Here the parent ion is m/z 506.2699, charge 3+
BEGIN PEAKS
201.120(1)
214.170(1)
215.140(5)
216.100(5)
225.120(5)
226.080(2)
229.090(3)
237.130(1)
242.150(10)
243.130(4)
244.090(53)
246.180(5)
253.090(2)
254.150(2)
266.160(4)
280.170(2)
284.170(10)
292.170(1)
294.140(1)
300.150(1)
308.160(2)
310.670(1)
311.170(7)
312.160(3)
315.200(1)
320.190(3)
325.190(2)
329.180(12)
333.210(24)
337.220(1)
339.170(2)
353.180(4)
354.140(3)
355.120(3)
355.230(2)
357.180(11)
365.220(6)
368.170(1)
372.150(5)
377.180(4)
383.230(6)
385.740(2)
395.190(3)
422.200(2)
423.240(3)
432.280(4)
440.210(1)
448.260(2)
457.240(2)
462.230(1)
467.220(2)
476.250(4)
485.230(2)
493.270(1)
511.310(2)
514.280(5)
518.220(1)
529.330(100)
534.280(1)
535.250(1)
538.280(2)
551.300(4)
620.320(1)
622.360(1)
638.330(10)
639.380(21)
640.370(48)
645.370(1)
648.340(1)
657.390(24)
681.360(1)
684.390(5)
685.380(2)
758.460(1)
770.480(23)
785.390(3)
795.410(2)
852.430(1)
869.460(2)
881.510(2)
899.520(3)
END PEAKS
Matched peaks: {"y2 +HK": 284.170, "y4 +MV": 514.280, "y6 +GI": 684.390, "y8 +GQ": 869.460, "b2 +YK": 292.170, "b4 +EN": 535.250, "b5 +L": 648.340, "b6++ +G": 353.180, "y2-H2O": 266.160, "y7-NH3": 795.410, "y8-NH3": 852.430, "b4-NH3": 518.220}
Proposed sequence: YKENLGQGIMVHK, probability 75%

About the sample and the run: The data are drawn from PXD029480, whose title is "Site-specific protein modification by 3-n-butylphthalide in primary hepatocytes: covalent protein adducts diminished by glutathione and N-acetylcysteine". The sample material stems from Rattus norvegicus. Protein cleavage by trypsin. The mass spectrometer used for acquisition was Q Exactive HF-X.